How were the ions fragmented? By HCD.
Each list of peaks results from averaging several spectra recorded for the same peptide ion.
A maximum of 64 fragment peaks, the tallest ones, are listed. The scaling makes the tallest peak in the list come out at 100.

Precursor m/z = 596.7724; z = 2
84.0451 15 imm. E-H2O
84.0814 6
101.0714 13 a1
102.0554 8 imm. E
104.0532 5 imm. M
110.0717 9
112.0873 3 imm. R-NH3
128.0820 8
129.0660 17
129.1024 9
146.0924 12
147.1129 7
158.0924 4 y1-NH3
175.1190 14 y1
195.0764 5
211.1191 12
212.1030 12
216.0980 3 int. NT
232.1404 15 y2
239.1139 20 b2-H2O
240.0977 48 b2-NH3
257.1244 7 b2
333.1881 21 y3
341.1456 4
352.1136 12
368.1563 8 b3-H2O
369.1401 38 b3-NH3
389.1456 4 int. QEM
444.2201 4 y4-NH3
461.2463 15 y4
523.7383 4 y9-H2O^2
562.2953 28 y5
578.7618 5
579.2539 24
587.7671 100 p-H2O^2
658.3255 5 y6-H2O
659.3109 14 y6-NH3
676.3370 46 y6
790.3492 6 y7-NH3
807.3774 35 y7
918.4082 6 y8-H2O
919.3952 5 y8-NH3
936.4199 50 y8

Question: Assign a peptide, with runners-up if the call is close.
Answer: QQEMNTQTGR [99%]